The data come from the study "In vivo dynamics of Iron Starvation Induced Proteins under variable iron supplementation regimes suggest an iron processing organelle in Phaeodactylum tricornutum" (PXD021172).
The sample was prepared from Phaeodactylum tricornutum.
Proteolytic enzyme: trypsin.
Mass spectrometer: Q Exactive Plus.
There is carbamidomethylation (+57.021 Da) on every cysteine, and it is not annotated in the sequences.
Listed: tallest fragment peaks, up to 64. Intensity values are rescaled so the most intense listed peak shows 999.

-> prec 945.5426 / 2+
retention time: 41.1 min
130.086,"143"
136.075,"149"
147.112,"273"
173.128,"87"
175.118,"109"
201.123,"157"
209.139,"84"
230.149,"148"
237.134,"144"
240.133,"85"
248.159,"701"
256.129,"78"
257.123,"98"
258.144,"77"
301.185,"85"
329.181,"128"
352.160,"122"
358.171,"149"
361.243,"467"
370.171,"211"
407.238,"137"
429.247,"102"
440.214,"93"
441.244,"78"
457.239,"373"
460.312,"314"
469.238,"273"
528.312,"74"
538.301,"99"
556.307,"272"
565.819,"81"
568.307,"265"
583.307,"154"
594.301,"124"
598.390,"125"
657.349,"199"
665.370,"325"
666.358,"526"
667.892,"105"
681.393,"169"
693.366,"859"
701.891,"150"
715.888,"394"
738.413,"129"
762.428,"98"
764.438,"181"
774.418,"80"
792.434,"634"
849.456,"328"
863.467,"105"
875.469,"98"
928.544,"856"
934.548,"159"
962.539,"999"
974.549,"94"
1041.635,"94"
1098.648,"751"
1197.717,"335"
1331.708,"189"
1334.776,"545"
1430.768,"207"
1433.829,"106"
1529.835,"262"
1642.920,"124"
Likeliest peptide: VTGAQVHVGIPASNVVITK 0.99
Elemental formula: C84H144N24O25 | Theoretical neutral mass: 1889.0734 Da | Explained intensity: 88% | Bonds covered: 15 of 18 | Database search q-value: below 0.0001
Peaks accounted for:
  130.086 y1-NH3
  147.112 y1
  173.128 a2
  201.123 b2
  209.139 int(VH-CO)
  230.149 a3
  237.134 int(VH)
  240.133 b3-H2O
  248.159 y2
  256.129 int(PAS)
  257.123 int(GAQ)
  258.144 b3
  301.185 a4
  329.181 b4
  358.171 int(TGAQ)
  361.243 y3
  370.171 int(PASN)
  407.238 int(HVGI)
  429.247 a5
  440.214 b5-NH3
  457.239 b5
  460.312 y4
  469.238 int(PASNV)
  528.312 a6
  538.301 b6-H2O
  556.307 b6
  565.819 b12 2+
  568.307 int(PASNVV)
  657.349 b14-H2O 2+
  665.370 a7
  666.358 b14 2+
  667.892 y13 2+
  693.366 b7
  715.888 b15 2+
  764.438 a8
  774.418 b8-H2O
  792.434 b8
  849.456 b9
  928.544 y9
  934.548 a10
  962.539 b10
  1041.635 y10
  1098.648 y11
  1197.717 y12
  1331.708 b14
  1334.776 y13
  1430.768 b15
  1529.835 b16
  1642.920 b17